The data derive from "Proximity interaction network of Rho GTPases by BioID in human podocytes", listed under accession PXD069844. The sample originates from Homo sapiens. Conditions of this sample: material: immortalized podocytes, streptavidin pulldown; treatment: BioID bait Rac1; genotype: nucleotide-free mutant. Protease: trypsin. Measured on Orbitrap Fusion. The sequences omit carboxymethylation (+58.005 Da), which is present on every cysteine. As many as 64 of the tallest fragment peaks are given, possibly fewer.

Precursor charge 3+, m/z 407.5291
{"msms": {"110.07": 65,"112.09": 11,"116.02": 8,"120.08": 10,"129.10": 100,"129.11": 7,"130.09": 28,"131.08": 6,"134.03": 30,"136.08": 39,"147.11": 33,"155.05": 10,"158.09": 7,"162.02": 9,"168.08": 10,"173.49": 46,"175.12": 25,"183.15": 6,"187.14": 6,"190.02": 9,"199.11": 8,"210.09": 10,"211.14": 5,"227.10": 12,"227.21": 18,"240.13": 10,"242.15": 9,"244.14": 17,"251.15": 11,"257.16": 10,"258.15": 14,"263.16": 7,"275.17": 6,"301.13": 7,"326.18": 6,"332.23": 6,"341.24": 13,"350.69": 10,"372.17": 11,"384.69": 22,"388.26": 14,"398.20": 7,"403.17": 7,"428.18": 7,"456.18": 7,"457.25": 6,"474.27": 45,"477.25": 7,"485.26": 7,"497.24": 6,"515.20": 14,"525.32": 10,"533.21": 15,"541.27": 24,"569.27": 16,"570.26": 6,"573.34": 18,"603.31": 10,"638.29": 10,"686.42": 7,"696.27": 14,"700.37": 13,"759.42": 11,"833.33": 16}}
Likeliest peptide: (+27.99)-CGSKAYHLQK
Chance of being right: 80%
Other contenders: CGS(+27.99)KAYHLQK [5%]
The fragments leave the site open.
Source protein: Large ribosomal subunit protein eL37 (RPL37, P61927)
Location: 22-31
Taxon: Homo sapiens
Observed mass: 1219.565 Da
Interpreted peaks (best match): y1-H2O (129.10); Imm-H (110.07); Imm-Y (136.08); y1 (147.11); y1-NH3 (130.09); b7 (833.33); b5 (533.21); y3 (388.26); b5-H2O (515.20); b6 (696.27); y2-NH3 (258.15); AYH internal (372.17); y6 (759.42); y4 (525.32); y2-H2O (257.16); a1 (162.02); b1 (190.02); y4^2+ (263.16); AYHL internal (485.26); y2 (275.17)